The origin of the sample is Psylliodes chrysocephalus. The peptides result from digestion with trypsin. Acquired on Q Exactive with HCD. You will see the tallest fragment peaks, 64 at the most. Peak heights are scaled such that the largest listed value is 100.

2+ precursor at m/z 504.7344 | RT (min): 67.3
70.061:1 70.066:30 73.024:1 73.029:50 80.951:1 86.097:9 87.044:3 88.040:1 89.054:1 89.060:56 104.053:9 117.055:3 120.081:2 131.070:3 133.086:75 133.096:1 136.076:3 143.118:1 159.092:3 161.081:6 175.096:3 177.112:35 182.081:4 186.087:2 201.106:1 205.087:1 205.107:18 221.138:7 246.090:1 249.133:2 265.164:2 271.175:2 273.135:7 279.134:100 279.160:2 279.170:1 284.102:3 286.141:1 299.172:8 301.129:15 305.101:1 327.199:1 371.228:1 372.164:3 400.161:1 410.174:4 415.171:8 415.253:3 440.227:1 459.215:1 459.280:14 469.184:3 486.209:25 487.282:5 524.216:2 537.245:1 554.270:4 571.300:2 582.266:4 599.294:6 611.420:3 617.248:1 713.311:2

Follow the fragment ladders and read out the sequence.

Precursor at m/z 504.7344 and 2+, hence neutral mass 1007.454 Da.

In the y series, reading runs from the C-terminus and begins at water plus a proton (19.018):
y1 182.081: +163.063 = Y
y2 279.134: +97.053 = P
y3 410.174: +131.040 = M
Final y -> MH+: 598.29 = a gap (residues unknown)

b series, read from the N-terminus, starting from a proton (1.007):
b2 301.129: +300.122 = a gap consistent with H + Y, or N + W
b3 415.171: +114.042 = N
b4 486.209: +71.038 = A
b5 599.294: +113.085 = L/I
Whole peptide (MH+, less water) minus the last b ion: 391.16 = a gap (residues unknown)

Together the steps give (300.122 Da)NALMPY, with each open stretch written as its mass. Mass does not tell L from I, so L stands for either.

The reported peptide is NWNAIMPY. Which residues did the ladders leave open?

Gap 300.122 -> NW (300.122)
Its calculated mass is 1007.453 Da, and the precursor gives 1007.454.

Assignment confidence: 99%
Fragment matches: 279.134 y2; 70.066 P immonium; 486.209 b4; 301.129 b2; 104.053 M immonium; 86.097 L/I immonium; 299.172 internal NAI; 415.171 b3; 273.135 a2; 599.294 b5; 410.174 y3; 182.081 y1; 582.266 b5-17; 469.184 b4-17; 136.076 Y immonium; 284.102 b2-17; 372.164 internal WNA; 159.092 W immonium; 571.300 a5; 186.087 internal NA; 713.311 b6-17